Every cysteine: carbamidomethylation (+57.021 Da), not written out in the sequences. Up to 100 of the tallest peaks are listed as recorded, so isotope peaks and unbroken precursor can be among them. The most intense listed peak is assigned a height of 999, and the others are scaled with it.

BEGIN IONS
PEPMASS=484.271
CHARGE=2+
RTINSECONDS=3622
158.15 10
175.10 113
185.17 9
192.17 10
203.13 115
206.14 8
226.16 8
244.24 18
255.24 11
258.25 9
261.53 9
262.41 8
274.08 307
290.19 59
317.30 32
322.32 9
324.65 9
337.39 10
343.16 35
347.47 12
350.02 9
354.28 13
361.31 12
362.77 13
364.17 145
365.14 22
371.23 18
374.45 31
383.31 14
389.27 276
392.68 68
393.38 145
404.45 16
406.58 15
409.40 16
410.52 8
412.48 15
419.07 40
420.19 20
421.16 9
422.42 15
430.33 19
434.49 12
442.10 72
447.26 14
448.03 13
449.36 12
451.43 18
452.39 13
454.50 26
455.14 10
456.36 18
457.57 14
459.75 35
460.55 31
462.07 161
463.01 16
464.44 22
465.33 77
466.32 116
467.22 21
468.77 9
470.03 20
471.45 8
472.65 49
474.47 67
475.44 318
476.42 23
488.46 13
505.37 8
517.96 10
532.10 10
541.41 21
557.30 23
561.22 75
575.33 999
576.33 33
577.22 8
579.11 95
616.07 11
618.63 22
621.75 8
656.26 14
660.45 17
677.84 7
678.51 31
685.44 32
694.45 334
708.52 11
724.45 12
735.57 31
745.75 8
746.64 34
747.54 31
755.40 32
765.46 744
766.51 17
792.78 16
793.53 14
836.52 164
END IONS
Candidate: MAALSVVDR(+6) [weak]; else VTHQIVDR [very weak]
Another sequence also explains some of the peaks.
Matched peaks (first sequence): 694.45 = y6; 765.46 = y7; 836.52 = y8; 203.13 = b2; 274.08 = b3; 175.10 = a2; 475.44 = precursor-H2O^2+; 766.51 = y7 iso1

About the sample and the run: The sample is from Saccharomyces cerevisiae. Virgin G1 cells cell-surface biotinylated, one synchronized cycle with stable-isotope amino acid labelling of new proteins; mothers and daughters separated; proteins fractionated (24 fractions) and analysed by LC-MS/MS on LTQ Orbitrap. Digest: trypsin. Source instrument: LTQ Orbitrap. Fragment tolerance: 0.5 m/z.